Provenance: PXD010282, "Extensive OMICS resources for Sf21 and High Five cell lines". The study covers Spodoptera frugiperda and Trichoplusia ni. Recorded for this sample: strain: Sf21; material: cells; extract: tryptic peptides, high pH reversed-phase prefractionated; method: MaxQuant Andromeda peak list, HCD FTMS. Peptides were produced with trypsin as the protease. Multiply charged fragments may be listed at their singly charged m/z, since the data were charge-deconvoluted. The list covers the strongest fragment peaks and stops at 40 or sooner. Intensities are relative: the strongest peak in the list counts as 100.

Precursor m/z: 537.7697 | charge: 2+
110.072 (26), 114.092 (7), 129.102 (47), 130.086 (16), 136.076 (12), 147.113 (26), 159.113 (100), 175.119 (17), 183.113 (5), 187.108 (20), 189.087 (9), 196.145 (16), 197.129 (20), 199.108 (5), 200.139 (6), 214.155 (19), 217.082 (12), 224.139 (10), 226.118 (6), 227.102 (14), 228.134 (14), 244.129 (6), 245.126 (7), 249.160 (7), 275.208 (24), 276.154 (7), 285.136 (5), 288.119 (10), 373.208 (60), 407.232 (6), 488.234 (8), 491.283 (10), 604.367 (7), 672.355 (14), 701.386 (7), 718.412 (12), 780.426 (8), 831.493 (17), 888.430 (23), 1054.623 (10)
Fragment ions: {"y1": 147.113, "y2": 276.154, "y3": 373.208, "y4": 488.234, "y6": 672.355, "y8": 888.430, "b2": 187.108, "y1-H2O": 129.102, "y1-NH3": 130.086, "a2": 159.113, "SE-CO internal": 189.087, "PE-CO internal": 199.108, "SE internal": 217.082, "PE internal": 227.102, "SEA internal": 288.119}
Top candidate: SVSEALDPEK
Posterior probability: 0.99
Next best: none close
Chemical formula: C45H75N11O19
Monoisotopic mass: 1073.5241 Da
Share of listed intensity explained: 57%
Protein's organism: Spodoptera frugiperda
Order taken from the database: S1-V2, S3-E4, A5-L6